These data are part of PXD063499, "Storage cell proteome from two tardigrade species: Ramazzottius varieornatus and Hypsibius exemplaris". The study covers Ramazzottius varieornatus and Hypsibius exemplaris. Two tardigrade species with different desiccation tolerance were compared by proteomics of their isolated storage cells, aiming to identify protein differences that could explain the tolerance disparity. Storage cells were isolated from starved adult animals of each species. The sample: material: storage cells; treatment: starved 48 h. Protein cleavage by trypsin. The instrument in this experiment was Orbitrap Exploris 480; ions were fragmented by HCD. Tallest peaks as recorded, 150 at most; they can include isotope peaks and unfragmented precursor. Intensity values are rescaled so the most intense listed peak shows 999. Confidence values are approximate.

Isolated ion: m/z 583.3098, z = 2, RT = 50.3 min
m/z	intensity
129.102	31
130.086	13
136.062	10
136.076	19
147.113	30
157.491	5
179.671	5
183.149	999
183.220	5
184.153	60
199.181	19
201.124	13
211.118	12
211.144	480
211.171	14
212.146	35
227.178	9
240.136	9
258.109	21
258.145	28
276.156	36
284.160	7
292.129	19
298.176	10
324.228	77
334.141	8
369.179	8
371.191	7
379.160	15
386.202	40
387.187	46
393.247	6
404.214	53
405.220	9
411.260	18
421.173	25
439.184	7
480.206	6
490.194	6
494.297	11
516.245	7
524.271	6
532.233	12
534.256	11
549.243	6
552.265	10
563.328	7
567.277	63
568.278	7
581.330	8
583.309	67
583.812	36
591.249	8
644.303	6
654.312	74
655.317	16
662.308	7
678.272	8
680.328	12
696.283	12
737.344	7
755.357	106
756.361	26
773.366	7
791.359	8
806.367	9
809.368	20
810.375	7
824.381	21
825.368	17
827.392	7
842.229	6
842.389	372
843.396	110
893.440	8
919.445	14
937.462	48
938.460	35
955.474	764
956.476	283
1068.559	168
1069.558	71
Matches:
- PILSTSYQEK (99%)
Formula: C52H84N12O18; Monoisotopic mass: 1164.6027 Da; Matched intensity: 94%; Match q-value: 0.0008; Protein match: Uncharacterized protein (BV898_01512, A0A1W0XAM0); Protein positions: 411-420; Residues whose order the peaks leave open: none
Marked peaks:
129.102 → y1-18
130.086 → y1-17
136.076 → immonium Y
147.113 → y1
183.149 → a2
184.153 → a2 13C
199.181 → int. IL-28
201.124 → int. LS
211.144 → b2
212.146 → b2 13C
227.178 → int. IL
258.109 → int. QE
258.145 → y2-18
276.156 → y2
292.129 → int. YQ
324.228 → b3
369.179 → y6-18^2+
379.160 → int. SYQ
386.202 → y3-18
387.187 → y3-17
393.247 → b4-18
404.214 → y3
405.220 → y3 13C
411.260 → b4
421.173 → int. YQE
439.184 → int. STSY
480.206 → int. TSYQ
494.297 → b5-18
567.277 → y4
568.278 → y4 13C
581.330 → b6-18
583.309 → parent^2+
583.812 → parent^2+ 13C
654.312 → y5
655.317 → y5 13C
737.344 → y6-18
755.357 → y6
756.361 → y6 13C
824.381 → y7-18
825.368 → y7-17
842.389 → y7
843.396 → y7 13C
937.462 → y8-18
938.460 → y8-18 13C
955.474 → y8
956.476 → y8 13C
1068.559 → y9
1069.558 → y9 13C